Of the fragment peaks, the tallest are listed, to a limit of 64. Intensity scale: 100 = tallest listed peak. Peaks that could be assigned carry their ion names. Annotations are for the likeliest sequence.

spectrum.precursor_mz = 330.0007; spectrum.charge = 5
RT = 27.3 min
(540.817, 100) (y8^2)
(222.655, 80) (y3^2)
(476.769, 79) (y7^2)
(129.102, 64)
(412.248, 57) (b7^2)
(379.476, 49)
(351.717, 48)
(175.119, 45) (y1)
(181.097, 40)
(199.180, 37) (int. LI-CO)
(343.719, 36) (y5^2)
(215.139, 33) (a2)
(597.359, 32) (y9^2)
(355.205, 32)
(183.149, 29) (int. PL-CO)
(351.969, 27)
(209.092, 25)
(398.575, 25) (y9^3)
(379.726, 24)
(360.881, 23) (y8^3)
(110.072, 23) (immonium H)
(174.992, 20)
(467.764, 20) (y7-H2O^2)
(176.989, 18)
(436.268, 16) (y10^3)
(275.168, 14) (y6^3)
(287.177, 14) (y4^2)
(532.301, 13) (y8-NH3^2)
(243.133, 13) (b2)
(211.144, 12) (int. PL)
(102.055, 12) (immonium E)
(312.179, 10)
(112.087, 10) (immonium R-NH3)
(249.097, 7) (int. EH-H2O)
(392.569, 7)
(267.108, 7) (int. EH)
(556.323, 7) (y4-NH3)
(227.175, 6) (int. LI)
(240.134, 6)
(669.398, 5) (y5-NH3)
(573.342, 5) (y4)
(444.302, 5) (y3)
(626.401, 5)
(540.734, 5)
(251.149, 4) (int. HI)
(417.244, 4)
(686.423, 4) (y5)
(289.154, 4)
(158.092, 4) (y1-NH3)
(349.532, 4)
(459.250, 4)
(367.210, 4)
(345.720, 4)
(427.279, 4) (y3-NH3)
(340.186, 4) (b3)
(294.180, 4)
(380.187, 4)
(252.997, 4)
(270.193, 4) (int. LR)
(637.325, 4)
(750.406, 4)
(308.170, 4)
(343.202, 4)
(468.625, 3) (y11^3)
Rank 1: LEPLIKEHIELRR 99%
Chemical formula: C74H128N22O20 | Calculated mass: 1644.9675 Da | Backbone bonds with an ion: 10 of 12 | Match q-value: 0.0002 | Precursor neutral mass: 1644.967 Da | Residues the ladder does not order: L1-E2, L11-R12

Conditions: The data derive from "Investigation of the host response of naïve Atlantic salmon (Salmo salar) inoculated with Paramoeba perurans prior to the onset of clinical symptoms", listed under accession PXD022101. This one is from Salmo salar. Cleaved with trypsin. For these measurements the instrument was Q Exactive and fragmentation was done by HCD.